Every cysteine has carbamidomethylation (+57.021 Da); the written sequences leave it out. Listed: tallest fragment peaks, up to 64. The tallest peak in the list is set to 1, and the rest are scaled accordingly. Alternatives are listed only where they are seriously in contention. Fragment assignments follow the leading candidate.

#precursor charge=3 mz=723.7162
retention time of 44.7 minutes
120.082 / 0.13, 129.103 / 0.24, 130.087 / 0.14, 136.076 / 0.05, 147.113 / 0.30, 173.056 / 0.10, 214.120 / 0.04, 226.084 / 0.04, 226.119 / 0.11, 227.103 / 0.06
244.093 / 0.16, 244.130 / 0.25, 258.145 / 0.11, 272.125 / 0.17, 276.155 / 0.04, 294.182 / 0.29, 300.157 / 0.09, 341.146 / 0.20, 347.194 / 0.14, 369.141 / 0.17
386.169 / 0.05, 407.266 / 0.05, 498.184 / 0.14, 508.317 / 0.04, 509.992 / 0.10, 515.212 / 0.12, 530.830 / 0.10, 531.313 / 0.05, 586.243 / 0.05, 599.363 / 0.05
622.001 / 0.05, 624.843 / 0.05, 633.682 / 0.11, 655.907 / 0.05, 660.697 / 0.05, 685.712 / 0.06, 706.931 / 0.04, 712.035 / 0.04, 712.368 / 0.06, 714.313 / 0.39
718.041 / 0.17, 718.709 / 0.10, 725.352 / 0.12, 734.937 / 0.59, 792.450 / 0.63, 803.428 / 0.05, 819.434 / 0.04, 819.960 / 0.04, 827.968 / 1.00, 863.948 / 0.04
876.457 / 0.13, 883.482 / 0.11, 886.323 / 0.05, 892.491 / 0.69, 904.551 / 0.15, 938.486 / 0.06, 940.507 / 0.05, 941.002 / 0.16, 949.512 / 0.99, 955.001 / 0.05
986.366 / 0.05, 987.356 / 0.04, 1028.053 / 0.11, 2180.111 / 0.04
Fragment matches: y1 +K (147.113), y2 +F (294.182), y3 +L (407.266), y4 +T (508.317), y8 (904.551), y9(2+) +R (530.830), y10(2+) +H (599.363), y11(2+) +I (655.907), y13(2+) +GT (734.937), y14(2+) +D (792.450), y15(2+) +A (827.968), y16(2+) +E (892.491), y17(2+) +N (949.512), b2 +N[Deamidated]G (173.056), b3 +V (272.125), b4 +N (386.169), b5 +E (515.212), b6 +A (586.243), b18(2+) (938.486), y1-H2O (129.103), y1-NH3 (130.087), y16-H2O(2+) (883.482), y17-H2O(2+) (940.507), y17-NH3(2+) (941.002), b4-NH3 (369.141), b5-NH3 (498.184), a3 (244.130), parent-NH3(3+) (718.041), int(VN) (214.120), int(NE-H2O) (226.084), int(NE) (244.093), imm F (120.082)
Peptide: N[Deamidated]GVNEADGTIHRPISVTLFK
ID confidence: secure, 99%
Formula: C95H153N27O31
Calculated mass: 2168.1226 Da
Explained intensity: 73%
Backbone bonds with an ion: 14 of 19

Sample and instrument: Organism(s): Homo sapiens. Fragmentation = HCD.